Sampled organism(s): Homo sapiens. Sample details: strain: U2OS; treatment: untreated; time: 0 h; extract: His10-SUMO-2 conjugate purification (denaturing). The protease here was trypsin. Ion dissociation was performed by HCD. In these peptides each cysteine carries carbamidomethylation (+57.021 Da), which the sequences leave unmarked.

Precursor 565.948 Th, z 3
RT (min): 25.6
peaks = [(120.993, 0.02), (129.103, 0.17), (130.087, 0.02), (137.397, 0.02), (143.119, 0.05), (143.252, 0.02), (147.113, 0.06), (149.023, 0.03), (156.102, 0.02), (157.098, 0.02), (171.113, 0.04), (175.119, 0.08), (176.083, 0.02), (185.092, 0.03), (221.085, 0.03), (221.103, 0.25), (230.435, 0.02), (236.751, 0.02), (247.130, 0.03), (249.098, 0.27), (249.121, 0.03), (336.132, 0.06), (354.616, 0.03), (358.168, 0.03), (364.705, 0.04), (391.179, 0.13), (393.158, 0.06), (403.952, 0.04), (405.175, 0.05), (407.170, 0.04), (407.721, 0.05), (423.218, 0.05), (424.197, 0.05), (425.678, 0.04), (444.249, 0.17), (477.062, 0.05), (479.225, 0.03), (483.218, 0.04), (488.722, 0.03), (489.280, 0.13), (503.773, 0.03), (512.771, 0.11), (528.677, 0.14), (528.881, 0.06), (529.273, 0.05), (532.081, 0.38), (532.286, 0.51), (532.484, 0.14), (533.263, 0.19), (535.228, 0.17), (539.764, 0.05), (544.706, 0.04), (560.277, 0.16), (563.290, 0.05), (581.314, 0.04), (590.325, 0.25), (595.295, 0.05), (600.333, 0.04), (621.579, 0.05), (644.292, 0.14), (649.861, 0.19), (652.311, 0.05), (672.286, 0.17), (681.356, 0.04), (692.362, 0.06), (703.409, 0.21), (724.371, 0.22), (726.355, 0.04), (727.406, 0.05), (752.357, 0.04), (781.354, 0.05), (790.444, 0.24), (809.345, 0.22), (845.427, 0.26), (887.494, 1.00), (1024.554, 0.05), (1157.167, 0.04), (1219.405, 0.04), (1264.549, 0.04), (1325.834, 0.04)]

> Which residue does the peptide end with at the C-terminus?
Arginine, i.e. R.

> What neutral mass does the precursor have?
1694.822 Da, obtained as 3 × (m/z − 1.00728).

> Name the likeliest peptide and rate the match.
(-17.03)-QHSAQHHPSITSLNR, probability 0.99

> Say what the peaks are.
175.119 -> y1, 489.280 -> y4, 590.325 -> y5, 703.409 -> y6, 790.444 -> y7, 887.494 -> y8, 444.249 -> y8++, 1024.554 -> y9, 581.314 -> y10++, 724.371 -> y13++, 249.098 -> b2, 336.132 -> b3, 407.170 -> b4, 535.228 -> b5, 672.286 -> b6, 809.345 -> b7, 405.175 -> b7++, 503.773 -> y9-H2O++, 752.357 -> b14-H2O++, 221.103 -> a2, 644.292 -> a6, 781.354 -> a7, 560.277 -> precursor-NH3+++, 157.098 -> internal PS-CO, 185.092 -> internal PS, 424.197 -> internal HSAQ

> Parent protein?
Teneurin-3 (TENM3, Q9P273), residues 191 to 205.

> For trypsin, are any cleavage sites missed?
No.